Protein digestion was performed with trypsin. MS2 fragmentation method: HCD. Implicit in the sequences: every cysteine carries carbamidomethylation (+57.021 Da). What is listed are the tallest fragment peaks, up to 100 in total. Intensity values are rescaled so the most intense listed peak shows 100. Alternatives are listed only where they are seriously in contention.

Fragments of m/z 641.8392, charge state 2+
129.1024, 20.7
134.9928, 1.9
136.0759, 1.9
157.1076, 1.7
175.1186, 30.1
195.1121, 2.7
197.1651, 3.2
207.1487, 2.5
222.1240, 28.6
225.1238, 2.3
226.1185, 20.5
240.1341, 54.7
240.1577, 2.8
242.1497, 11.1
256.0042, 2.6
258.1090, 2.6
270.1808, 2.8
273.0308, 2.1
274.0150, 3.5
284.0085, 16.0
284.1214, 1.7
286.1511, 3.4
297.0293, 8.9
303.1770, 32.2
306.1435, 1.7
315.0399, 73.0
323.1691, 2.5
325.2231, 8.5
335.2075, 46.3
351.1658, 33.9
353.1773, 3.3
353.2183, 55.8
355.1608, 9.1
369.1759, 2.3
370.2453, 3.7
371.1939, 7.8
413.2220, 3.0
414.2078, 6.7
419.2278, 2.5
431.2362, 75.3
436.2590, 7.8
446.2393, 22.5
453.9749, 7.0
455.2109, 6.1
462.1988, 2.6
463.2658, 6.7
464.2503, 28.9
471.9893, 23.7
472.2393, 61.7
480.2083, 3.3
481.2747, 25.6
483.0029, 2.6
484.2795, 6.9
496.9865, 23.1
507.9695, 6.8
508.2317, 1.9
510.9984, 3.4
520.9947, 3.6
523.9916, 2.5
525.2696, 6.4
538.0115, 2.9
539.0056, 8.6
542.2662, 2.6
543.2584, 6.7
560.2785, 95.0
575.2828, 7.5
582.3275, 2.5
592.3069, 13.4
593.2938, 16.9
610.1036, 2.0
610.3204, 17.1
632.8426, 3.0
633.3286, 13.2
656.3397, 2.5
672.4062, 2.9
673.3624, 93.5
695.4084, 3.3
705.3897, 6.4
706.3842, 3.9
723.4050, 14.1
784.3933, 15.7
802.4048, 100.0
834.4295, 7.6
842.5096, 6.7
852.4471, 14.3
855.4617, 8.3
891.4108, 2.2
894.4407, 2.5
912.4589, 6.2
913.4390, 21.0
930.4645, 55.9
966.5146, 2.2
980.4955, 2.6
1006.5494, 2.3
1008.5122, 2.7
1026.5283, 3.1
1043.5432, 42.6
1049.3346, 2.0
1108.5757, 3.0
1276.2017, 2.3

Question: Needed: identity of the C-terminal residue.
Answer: The residue is arginine (R).

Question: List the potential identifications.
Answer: [-17.0265]-QKLQELEQQR (prob. 0.99)

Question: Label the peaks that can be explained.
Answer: y1-H2O (157.11), y1 (175.12), b2-H2O (222.12), b2 (240.13), int LQ (242.15), int QE (258.11), y2-NH3 (286.15), y2 (303.18), a3 (325.22), b3-H2O (335.21), b3 (353.22), int KLQ (370.25), int LQE (371.19), y3-H2O (413.22), y3-NH3 (414.21), y3 (431.24), b4-H2O (463.27), b4-NH3 (464.25), b4 (481.27), int LQEL (484.28), y4-H2O (542.27), y4 (560.28), a5 (582.33), b5-H2O (592.31), b5-NH3 (593.29), b5 (610.32), prec-NH3^2+ (633.33), y5-NH3 (656.34), y5 (673.36), a6 (695.41), b6-H2O (705.39), b6-NH3 (706.38), b6 (723.41), y6-H2O (784.39), y6 (802.40), b7-H2O (834.43), b7 (852.45), y7-H2O (912.46), y7-NH3 (913.44), y7 (930.46), b8 (980.50), y8-NH3 (1026.53), y8 (1043.54)

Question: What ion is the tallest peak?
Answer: The signal at m/z 802.4048 is annotated y6: the last 6 residues (ELEQQR), charge 1+.

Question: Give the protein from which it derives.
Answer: A-kinase anchor protein 17A (AKAP17A, Q02040), residues 276 to 285.

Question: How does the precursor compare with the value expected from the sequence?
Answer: From the calculated m/z, 641.8411, an error of -3.0 ppm follows.